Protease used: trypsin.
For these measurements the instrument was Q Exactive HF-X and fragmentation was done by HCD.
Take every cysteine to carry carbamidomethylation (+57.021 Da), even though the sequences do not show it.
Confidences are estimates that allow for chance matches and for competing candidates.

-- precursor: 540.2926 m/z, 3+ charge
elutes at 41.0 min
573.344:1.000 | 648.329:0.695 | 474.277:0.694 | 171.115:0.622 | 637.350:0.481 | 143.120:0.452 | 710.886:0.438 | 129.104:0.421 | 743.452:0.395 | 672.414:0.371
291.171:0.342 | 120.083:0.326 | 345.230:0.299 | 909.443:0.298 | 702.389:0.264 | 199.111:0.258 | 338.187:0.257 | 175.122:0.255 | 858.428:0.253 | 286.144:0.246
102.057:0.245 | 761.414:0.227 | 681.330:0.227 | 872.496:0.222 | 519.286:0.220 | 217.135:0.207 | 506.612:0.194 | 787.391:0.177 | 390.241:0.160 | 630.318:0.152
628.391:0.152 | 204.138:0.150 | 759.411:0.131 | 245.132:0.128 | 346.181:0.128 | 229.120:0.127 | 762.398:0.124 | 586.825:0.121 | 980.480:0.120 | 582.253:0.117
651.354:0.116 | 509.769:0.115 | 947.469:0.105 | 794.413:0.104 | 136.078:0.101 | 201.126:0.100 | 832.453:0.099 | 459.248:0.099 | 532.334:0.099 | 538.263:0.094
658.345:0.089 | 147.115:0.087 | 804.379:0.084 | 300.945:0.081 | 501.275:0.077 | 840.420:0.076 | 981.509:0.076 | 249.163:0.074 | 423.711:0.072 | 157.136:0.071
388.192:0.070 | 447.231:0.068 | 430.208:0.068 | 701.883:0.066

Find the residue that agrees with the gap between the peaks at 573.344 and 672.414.
Between the peaks lies a gap of 99.070, matching valine (V), for which the residue mass is 99.068.

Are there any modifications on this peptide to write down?
No.

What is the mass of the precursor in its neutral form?
Using (m/z − 1.00728) × 3, the mass is 1617.856 Da.

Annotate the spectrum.
y5+ at 573.344; y4+ at 474.277; a2+ at 171.115; y12++ at 637.350; y13++ at 710.886; y7+ at 743.452; y6+ at 672.414; immonium F at 120.083; y3+ at 345.230; b2+ at 199.111; y1+ at 175.122; immonium E at 102.057; y8+ at 872.496; y14+++ at 506.612; y14++ at 759.411; b3+ at 346.181; y11++ at 586.825; b9+ at 947.469; b4+ at 447.231; y13-H2O++ at 701.883

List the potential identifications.
1) TPFTGDKEAVVEAVR	near certain
Further peaks fit a co-eluting peptide: IKADTEEAIEEVSGK/3 at m/z 540.28, with y1+ at 147.115; y2+ at 204.138; y3+ at 291.171; y4+ at 390.241; y5+ at 519.286; y6+ at 648.329; y7+ at 761.414; b7+ at 787.391; y8+ at 832.453; b8+ at 858.428